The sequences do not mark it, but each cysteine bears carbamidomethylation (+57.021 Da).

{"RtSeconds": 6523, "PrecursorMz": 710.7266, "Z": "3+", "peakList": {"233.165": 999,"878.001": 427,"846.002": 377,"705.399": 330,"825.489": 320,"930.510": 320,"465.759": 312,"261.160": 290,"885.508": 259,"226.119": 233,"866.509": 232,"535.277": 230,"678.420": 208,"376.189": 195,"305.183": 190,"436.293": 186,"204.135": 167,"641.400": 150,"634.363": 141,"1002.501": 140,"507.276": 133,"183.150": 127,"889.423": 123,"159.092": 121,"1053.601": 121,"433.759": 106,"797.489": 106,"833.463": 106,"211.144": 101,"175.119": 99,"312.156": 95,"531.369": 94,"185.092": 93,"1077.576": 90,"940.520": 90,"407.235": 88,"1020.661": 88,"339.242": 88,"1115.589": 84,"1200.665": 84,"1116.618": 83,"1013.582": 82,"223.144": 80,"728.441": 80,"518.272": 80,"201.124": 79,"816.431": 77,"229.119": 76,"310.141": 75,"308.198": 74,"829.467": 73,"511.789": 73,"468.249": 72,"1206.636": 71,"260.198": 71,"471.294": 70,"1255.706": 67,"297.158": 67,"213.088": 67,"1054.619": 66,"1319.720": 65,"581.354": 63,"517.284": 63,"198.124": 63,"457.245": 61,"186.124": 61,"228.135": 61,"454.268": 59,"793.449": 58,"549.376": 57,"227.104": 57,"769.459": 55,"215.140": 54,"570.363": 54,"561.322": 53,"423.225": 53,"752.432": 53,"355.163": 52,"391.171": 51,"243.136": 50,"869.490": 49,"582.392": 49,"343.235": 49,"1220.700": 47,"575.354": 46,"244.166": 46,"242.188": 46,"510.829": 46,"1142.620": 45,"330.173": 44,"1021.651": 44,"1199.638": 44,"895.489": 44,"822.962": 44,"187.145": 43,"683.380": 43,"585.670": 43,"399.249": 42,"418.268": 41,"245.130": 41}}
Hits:
* FLDPPLKLEFPQAVQM(+15.99)LK, confident, 99%
PTMs: oxidation on M16
Chemical formula: C101H160N22O26S
Calculated mass: 2129.1595 Da
Mass error: -0.7 ppm
Protein match: Aspartate--tRNA ligase, cytoplasmic (A0A8R2M3E1)
Protein positions: 371-388
Protein's organism: Bombyx mori
Neutral mass: 2129.158 Da
What each peak is:
* 233.17 = a2
* 242.19 = y2-18
* 260.20 = y2
* 261.16 = b2
* 297.16 = PQA internal
* 308.20 = PPL internal
* 310.14 = DPP internal
* 339.24 = PLK internal
* 343.24 = y3-64
* 376.19 = b3
* 407.24 = y3
* 423.23 = LDPP internal
* 433.76 = y8-64(2+)
* 436.29 = PPLK internal
* 454.27 = b8-17(2+)
* 457.25 = y8-17(2+)
* 465.76 = y8(2+)
* 471.29 = y4-64
* 517.28 = y4-18
* 518.27 = y4-17
* 549.38 = PPLKL internal
* 570.36 = y5-64
* 585.67 = y15(3+)
* 634.36 = y5
* 641.40 = y6-64
* 678.42 = PPLKLE internal
* 683.38 = b6
* 705.40 = y6
* 728.44 = PLKLEF internal
* 769.46 = y7-64
* 816.43 = y7-17
* 829.47 = y14(2+)
* 833.46 = y7
* 846.00 = y15-64(2+)
* 866.51 = y8-64
* 869.49 = y15-17(2+)
* 878.00 = y15(2+)
* 930.51 = y8
* 1013.58 = y9-64
* 1053.60 = b9
* 1077.58 = y9
* 1142.62 = y10-64
* 1200.67 = b10
* 1206.64 = y10
* 1255.71 = y11-64
* 1319.72 = y11

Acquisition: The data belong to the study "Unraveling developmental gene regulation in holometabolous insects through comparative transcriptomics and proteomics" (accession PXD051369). Organism(s): Bombyx mori. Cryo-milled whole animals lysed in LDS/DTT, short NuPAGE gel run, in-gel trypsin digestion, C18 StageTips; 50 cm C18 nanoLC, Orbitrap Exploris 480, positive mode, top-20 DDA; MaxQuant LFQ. Sample conditions: material: whole animal; time: pupa, day 3 post-pupation; stage: pupa. The sample was digested using trypsin. MS2 spectra: HCD, acquired on Orbitrap Exploris 480.